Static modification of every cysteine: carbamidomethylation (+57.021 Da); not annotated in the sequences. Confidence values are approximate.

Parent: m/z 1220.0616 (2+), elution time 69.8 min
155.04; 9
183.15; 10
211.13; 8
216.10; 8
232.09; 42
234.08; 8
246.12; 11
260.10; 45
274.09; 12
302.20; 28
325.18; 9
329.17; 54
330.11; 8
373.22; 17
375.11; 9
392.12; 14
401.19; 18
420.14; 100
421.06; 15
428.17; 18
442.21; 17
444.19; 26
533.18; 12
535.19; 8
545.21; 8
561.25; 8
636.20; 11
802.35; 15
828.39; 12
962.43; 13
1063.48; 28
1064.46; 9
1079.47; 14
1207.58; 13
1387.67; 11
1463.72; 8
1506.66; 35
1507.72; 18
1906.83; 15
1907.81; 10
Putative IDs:
  CVCLPGFVPSDKPNYCTPLNT | 0.90
Modified residues: only the fixed ones; Calculated monoisotopic mass: 2438.1069 Da; Error: +0.7 ppm; Intensity explained: 60%; Bonds covered: 9 of 20; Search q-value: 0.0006; Neutral mass: 2438.109 Da; Termini: one end was not made by the enzyme
Explained peaks: b3 = 420.14 | y3-H2O = 329.17 | b2 = 260.10 | a2 = 232.09 | y13 = 1506.66 | y4 = 444.19 | y13 M+1 = 1507.72 | y17 = 1906.83 | b3 M+1 = 421.06 | a3 = 392.12 | y9 = 1079.47 | y10 = 1207.58 | b4 = 533.18 | y17 M+1 = 1907.81 | y2 = 234.08 | y5 = 545.21 | y2-H2O = 216.10

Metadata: The sample was digested using trypsin. Spectra were acquired by HCD fragmentation. Low-resolution MS/MS; allow 0.5 m/z on fragment masses.